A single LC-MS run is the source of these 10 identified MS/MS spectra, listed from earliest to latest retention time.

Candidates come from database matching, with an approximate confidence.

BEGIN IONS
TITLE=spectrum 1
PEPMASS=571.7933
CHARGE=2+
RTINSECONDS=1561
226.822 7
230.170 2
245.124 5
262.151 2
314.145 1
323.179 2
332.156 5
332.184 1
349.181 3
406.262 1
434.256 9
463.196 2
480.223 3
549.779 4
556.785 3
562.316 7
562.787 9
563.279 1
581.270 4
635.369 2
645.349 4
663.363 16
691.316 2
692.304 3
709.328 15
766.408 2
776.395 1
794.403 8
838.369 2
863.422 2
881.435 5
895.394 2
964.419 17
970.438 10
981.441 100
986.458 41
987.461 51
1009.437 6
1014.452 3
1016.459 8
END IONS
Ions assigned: y2+ 262.151, y3+ 349.181, y4+ 480.223, y5+ 581.270, y6+ 709.328, b1+ 434.256, b2+ 562.316, b3+ 663.363, b4+ 794.403, b5+ 881.435, y2-NH3+ 245.124, y3-NH3+ 332.156, y4-NH3+ 463.196, y6-H2O+ 691.316, y6-NH3+ 692.304, b3-H2O+ 645.349, b4-H2O+ 776.395, b5-H2O+ 863.422, a1+ 406.262, a3+ 635.369, a4+ 766.408, parent-H2O++ 562.787, parent-NH3++ 563.279
Suggested sequence: (tmtpro)-EQTMSSR (prob. 99%)
Elemental formula: C39[13C]7H80N12[15N]2O17S; Explained intensity: 30%; Backbone bonds with an ion: 5 of 6; Order not shown by the fragments: S6-R7

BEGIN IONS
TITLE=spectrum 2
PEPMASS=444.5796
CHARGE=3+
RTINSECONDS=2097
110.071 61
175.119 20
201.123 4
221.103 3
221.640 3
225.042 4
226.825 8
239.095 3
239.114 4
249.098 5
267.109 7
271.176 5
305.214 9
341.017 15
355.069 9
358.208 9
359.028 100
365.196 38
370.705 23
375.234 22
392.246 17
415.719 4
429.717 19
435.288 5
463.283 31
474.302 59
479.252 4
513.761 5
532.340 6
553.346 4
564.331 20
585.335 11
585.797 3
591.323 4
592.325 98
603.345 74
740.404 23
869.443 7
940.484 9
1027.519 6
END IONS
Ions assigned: y1+ 175.119, y3+ 375.234, y4+ 474.302, y5+ 603.345, y6+ 740.404, y6++ 370.705, y7+ 869.443, y8+ 940.484, b1+ 392.246, b2+ 463.283, b3+ 592.325, b4++ 365.196, b5++ 429.717, b6++ 479.252, y2-NH3+ 271.176, y3-NH3+ 358.208, y5-H2O+ 585.335, b7-H2O++ 513.761, a2+ 435.288, a3+ 564.331, int. SL 201.123, int. EH-CO 239.114, int. EH-H2O 249.098, int. EH 267.109, H immonium 110.071, whole tag 305.214
Suggested sequence: (tmtpro)-SAEHEVSLR (prob. 99%)
Elemental formula: C50[13C]7H95N15[15N]2O19; Explained intensity: 77%; Backbone bonds with an ion: 7 of 8; Order not shown by the fragments: S7-L8

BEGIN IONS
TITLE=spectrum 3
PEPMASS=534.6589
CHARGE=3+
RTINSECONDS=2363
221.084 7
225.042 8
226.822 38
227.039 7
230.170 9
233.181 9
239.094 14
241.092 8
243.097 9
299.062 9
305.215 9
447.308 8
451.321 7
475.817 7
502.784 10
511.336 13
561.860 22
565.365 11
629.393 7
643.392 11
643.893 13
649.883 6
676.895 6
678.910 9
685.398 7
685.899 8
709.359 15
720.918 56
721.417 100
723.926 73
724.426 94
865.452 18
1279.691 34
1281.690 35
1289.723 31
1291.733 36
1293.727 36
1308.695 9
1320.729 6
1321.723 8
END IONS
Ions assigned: y7+ 709.359, y9+ 865.452, b3++ 447.308, b4++ 475.817, b5++ 511.336, b6++ 561.860, b7++ 643.392, b8++ 678.910, whole tag 305.215, b7++ iso1 643.893
Suggested sequence: (tmtpro)-K(tmtpro)GVGATYAAR (prob. 90%)
Elemental formula: C59[13C]14H122N16[15N]4O19; Explained intensity: 15%; Backbone bonds with an ion: 7 of 9; Order not shown by the fragments: G2-V3, A9-R10

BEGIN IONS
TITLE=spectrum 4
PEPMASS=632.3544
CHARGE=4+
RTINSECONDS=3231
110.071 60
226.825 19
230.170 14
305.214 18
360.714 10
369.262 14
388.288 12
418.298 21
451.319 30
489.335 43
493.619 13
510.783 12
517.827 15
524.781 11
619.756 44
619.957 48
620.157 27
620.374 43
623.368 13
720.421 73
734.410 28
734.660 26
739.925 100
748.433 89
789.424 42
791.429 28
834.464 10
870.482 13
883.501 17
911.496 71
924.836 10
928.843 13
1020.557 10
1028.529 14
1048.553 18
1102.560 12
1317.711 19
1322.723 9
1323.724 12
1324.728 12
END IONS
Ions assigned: y1+ 451.319, y3+ 623.368, y4+ 720.421, y4++ 360.714, y5+ 834.464, y8++ 739.925, y8+++ 493.619, b1+ 418.298, b2+ 489.335, b3+ 620.374, b4+ 748.433, b5+ 911.496, b6+ 1048.553, b6++ 524.781, a5+ 883.501, a6+ 1020.557, H immonium 110.071, whole tag 305.214
Suggested sequence: (tmtpro)-LAMQYHPDK(tmtpro)NPGDK(tmtpro) (prob. 99%)
Elemental formula: C94[13C]21H183N23[15N]6O31S; Explained intensity: 59%; Backbone bonds with an ion: 10 of 13; Order not shown by the fragments: P7-K9, G12-D13

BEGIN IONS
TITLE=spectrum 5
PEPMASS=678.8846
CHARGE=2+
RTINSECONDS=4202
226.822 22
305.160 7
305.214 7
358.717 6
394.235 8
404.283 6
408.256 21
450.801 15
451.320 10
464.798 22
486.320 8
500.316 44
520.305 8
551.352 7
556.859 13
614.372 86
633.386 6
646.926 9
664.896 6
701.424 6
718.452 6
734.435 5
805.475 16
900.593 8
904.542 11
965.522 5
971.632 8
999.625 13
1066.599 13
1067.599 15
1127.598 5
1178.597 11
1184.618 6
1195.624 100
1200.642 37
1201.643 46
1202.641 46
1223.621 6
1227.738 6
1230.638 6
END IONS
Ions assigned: y8+ 965.522, b2+ 520.305, b3+ 633.386, b4+ 734.435, b5+ 805.475, b6+ 904.542, y2-NH3+ 305.160, whole tag 305.214
Suggested sequence: (tmtpro)-SQITAVMFR (prob. 90%)
Elemental formula: C54[13C]7H102N14[15N]2O16S; Explained intensity: 9%; Backbone bonds with an ion: 6 of 8; Order not shown by the fragments: M7-R9

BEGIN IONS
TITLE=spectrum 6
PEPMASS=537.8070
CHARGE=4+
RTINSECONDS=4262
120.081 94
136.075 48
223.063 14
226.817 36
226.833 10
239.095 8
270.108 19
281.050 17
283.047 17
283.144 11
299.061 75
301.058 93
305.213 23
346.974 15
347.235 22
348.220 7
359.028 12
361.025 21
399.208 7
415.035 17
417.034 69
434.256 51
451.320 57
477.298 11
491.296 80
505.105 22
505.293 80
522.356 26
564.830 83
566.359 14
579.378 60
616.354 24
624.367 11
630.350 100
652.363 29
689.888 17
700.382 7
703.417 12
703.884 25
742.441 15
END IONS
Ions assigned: y1+ 451.320, y2+ 522.356, y3+ 579.378, y4+ 742.441, b1+ 434.256, b3++ 491.296, b4++ 564.830, b5++ 630.350, b6++ 703.884, F immonium 120.081, Y immonium 136.075, whole tag 305.213
Suggested sequence: (tmtpro)-EK(tmtpro)DFMFYGAK(tmtpro) (prob. 99%)
Elemental formula: C82[13C]21H157N15[15N]6O25S; Explained intensity: 49%; Backbone bonds with an ion: 8 of 9; Order not shown by the fragments: K2-D3

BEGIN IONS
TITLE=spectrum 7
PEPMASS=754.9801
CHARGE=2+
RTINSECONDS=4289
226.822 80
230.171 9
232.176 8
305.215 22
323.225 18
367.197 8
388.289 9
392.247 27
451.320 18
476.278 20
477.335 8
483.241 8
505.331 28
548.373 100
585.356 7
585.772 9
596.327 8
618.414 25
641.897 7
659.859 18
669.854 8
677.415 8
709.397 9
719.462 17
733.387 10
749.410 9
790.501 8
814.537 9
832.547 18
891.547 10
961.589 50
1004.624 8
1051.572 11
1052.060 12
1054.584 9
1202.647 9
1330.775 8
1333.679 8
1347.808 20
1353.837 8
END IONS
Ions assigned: y1+ 451.320, y2+ 548.373, y3+ 677.415, y4+ 790.501, y5+ 891.547, y6+ 1004.624, b1+ 392.247, b2+ 505.331, b3+ 618.414, b4+ 719.462, b5+ 832.547, b6+ 961.589, b5-H2O+ 814.537, a2+ 477.335, whole tag 305.215
Suggested sequence: (tmtpro)-SIITLEPK(tmtpro) (prob. 99%)
Elemental formula: C57[13C]14H123N11[15N]4O19; Explained intensity: 52%; Backbone bonds with an ion: 7 of 7; Order not shown by the fragments: none

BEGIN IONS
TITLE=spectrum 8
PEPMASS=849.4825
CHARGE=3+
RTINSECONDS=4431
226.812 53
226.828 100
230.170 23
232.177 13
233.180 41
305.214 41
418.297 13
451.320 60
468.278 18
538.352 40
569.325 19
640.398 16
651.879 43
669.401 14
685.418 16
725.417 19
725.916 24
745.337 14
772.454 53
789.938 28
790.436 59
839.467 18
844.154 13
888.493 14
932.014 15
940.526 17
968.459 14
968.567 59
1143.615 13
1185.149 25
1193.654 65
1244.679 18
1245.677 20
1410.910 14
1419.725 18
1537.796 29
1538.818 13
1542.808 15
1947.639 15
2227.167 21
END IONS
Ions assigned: y1+ 451.320, y2+ 538.352, y3+ 685.418, y4+ 772.454, y6+ 968.567, y8+ 1244.679, b1+ 468.278, b2+ 569.325, b6++ 651.879, b7++ 725.417, b8++ 789.938, a3+ 640.398, whole tag 305.214, b7++ iso1 725.916, y8+ iso1 1245.677
Suggested sequence: (tmtpro)-YTVSK(tmtpro)DFEPVSFSK(tmtpro) (prob. 99%)
Elemental formula: C100[13C]21H187N19[15N]6O33; Explained intensity: 42%; Backbone bonds with an ion: 9 of 13; Order not shown by the fragments: V3-D6, P9-V10

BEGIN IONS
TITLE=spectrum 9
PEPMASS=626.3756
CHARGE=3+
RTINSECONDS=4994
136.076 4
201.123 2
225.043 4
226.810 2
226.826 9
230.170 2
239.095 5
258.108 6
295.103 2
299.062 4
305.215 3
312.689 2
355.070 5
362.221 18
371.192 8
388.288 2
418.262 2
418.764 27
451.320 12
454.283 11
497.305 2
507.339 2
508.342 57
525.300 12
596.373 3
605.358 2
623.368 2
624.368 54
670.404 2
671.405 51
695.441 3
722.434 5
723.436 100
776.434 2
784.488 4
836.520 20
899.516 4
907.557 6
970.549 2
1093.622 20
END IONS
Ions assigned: y1+ 451.320, y2+ 508.342, y3+ 671.405, y4+ 784.488, y5+ 899.516, y6+ 970.549, b2+ 525.300, b3+ 624.368, b4+ 723.436, b5+ 836.520, b6+ 907.557, b8+ 1093.622, a2+ 497.305, a3+ 596.373, a4+ 695.441, int. AAD 258.108, int. LAAD 371.192, Y immonium 136.076, whole tag 305.215
Suggested sequence: (tmtpro)-GYVVLAADIYGK(tmtpro) (prob. 90%)
Elemental formula: C76[13C]14H143N15[15N]4O23; Explained intensity: 77%; Backbone bonds with an ion: 10 of 11; Order not shown by the fragments: G1-Y2

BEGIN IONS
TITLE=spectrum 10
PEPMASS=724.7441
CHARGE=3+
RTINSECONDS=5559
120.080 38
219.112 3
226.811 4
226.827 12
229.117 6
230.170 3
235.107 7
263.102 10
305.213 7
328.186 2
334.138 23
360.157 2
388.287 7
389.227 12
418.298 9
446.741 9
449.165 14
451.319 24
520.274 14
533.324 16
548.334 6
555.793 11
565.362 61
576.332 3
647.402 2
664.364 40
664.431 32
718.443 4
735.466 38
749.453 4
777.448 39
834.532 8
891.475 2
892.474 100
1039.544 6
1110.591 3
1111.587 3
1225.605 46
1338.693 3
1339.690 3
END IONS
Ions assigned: y1+ 451.319, y2+ 565.362, y3+ 664.431, y4+ 735.466, y5+ 834.532, b1+ 418.298, b2+ 533.324, b3+ 664.364, b4+ 777.448, b5+ 892.474, b6+ 1039.544, b8+ 1225.605, b9+ 1338.693, y2-NH3+ 548.334, y3-NH3+ 647.402, y4-NH3+ 718.443, a4+ 749.453, int. FA 219.112, int. ID 229.117, int. DF-CO 235.107, int. DF 263.102, int. DLV 328.186, int. DFA 334.138, int. DMI 360.157, int. DFAD 449.165, F immonium 120.080, whole tag 305.213, b9+ iso1 1339.690
Suggested sequence: (tmtpro)-IDMIDFADLVAVNK(tmtpro) (prob. 99%)
Elemental formula: C86[13C]14H164N18[15N]4O28S; Explained intensity: 87%; Backbone bonds with an ion: 12 of 13; Order not shown by the fragments: A7-D8

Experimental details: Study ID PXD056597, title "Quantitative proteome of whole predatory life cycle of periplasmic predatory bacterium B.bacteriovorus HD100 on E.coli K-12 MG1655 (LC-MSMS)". Sample source (organism): Bdellovibrio bacteriovorus HD100. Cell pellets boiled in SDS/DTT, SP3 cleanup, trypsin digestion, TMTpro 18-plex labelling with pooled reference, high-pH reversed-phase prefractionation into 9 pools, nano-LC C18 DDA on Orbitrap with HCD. Sample details: strain: HD100 and K-12 MG1655; material: cell pellet; genotype: wild type; medium: Ca/HEPES buffer. Protease: trypsin. Instrument: Orbitrap Fusion Lumos.